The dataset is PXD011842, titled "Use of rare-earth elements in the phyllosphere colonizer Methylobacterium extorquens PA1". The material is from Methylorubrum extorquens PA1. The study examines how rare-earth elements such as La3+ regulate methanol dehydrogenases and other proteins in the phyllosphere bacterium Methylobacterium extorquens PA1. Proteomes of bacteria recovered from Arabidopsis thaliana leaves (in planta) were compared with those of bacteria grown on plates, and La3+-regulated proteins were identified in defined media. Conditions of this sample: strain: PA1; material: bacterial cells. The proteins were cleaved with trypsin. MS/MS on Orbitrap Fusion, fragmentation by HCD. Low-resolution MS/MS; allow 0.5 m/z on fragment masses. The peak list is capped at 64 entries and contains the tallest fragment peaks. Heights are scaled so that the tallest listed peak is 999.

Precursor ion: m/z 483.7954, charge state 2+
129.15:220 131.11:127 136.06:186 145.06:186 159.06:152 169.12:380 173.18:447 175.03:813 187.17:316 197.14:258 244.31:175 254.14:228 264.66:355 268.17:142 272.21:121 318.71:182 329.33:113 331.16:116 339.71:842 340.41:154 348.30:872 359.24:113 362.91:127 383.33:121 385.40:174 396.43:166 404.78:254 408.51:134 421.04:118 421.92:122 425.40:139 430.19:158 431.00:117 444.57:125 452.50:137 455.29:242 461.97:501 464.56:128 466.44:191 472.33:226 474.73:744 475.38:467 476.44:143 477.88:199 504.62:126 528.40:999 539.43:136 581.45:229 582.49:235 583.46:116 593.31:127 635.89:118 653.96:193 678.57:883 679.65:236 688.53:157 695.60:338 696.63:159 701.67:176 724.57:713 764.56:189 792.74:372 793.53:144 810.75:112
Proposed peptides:
1. GTLPGRPLR (prob. 0.95)
Precursor mass error: -0.8 ppm
Cleavages seen: 4 of 8
Observed mass: 965.576 Da
Residues whose order the peaks leave open: G1-T2, P4-R6, P7-L8
Fragment assignments:
348.30  y6++
175.03  y1
474.73  precursor-H2O++
792.74  b8
695.60  y6
582.49  b6
244.31  a3
385.40  y3
696.63  y6 M+1
159.06  b2
131.11  a2
272.21  b3
583.46  b6 M+1